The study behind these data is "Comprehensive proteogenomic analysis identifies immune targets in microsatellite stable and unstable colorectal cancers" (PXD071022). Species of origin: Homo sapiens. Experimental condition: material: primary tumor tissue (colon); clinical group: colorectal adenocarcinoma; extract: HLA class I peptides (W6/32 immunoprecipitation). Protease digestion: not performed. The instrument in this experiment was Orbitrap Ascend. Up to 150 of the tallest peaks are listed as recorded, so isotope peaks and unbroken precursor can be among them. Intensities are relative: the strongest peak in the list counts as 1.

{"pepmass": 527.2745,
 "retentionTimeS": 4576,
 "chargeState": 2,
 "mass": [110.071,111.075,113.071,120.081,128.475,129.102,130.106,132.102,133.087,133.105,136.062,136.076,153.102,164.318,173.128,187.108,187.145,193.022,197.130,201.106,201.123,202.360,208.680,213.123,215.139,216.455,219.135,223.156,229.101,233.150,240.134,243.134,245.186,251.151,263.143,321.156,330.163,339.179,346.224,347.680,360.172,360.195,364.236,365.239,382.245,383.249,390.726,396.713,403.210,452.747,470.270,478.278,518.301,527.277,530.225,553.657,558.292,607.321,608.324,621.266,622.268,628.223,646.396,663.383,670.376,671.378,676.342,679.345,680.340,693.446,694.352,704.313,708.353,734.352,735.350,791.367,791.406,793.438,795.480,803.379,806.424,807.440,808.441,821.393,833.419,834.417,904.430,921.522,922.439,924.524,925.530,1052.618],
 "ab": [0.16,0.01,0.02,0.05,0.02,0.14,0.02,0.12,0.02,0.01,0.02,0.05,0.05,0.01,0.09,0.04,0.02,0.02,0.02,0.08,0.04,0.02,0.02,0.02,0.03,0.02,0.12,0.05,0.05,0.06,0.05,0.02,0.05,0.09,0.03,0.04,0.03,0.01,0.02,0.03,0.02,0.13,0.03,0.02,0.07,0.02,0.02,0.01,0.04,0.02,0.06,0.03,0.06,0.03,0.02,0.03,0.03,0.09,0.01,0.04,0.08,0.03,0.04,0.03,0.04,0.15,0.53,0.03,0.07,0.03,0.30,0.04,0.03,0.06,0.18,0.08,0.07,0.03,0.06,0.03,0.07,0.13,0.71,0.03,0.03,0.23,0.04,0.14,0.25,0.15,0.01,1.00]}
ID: HLLNESPML
Posterior probability: 99%
Close rivals: none close
Modified residues: none
Calculated mass: 1052.5325 Da
Matched intensity: 28%
Bond coverage: 7 of 8
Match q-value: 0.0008
Protein: Nuclear pore complex protein Nup205 (NUP205, Q92621)
Location: 808-816
Organism: Homo sapiens
Measured neutral mass: 1052.534 Da
Order not fixed by the main ion series: H1-L2
Explained peaks:
m/z 110.071: immonium H
m/z 111.075: immonium H M+1
m/z 132.102: y1+
m/z 133.105: y1+ M+1
m/z 223.156: a2+
m/z 251.151: b2+
m/z 263.143: y2+
m/z 346.224: b3-H2O+
m/z 347.680: b6++
m/z 360.195: y3+
m/z 364.236: b3+
m/z 478.278: b4+
m/z 527.277: precursor++
m/z 607.321: b5+
m/z 608.324: b5+ M+1
m/z 676.342: b6-H2O+
m/z 694.352: b6+
m/z 791.406: b7+
m/z 904.430: b8-H2O+
m/z 922.439: b8+